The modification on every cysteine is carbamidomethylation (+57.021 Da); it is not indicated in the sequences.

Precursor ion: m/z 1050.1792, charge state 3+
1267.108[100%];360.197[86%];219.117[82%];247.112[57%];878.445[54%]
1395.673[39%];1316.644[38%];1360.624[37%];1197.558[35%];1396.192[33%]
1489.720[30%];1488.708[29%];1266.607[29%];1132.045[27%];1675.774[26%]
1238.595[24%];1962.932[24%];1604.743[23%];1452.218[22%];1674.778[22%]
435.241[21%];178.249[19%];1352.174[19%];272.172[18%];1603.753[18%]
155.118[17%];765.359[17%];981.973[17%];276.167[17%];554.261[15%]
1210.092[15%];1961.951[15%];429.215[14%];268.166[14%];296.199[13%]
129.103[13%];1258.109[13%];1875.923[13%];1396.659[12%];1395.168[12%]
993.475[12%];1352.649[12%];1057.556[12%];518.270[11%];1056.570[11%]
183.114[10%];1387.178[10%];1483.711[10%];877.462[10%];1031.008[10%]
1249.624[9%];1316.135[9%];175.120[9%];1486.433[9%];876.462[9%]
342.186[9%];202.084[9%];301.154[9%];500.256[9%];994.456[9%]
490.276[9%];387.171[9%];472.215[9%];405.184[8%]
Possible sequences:
#1 M(ox)VLSAVGGGVSNVSSLADKYFGDLSNEYPR: very strong
Chemical formula: C137H214N36O47S
Calculated mass: 3147.5183 Da
Intensity explained: 60%
Cleavages seen: 17 of 29
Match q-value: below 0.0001
Protein match: Cytochrome b-c1 complex subunit 1, mitochondrial (ucr-1, P98080)
Location: 219-248
Protein's organism: Caenorhabditis elegans
Order not fixed by the main ion series: M1-V2, S4-A5, G7-N12, S14-L16, F21-G22, S25-E27
What each peak is:
- y1, 175.120
- b2-CH4SO, 183.114
- int SN, 202.084
- a2, 219.117
- b2, 247.112
- y2, 272.172
- b3-CH4SO, 296.199
- int VSN, 301.154
- b3-H2O, 342.186
- b3, 360.197
- b4-H2O, 429.215
- y3, 435.241
- a5, 490.276
- b5-H2O, 500.256
- b5, 518.270
- int DKYF, 554.261
- y6, 765.359
- y7, 878.445
- y8, 993.475
- y18++, 1031.008
- y10, 1197.558
- y24-NH3++, 1258.109
- y24++, 1266.607
- y25++, 1316.135
- y11, 1360.624
- y27++, 1395.168
- y27++ 13C, 1395.673
- y12, 1488.708
- y12 13C, 1489.720
- y13, 1603.753
- y13 13C, 1604.743
- y14, 1674.778
- y14 13C, 1675.774
- y17, 1961.951

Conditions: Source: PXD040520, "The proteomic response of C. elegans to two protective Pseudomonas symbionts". Sample: Caenorhabditis elegans. Experimental condition: material: whole body; genotype: wild type; treatment: Pseudomonas lurida MYb11; time: 12 h post L4 (young adult); medium: peptone-free medium plates. Digestion: trypsin. Mass spectrometer: Orbitrap Fusion Lumos. Fragmentation method: HCD.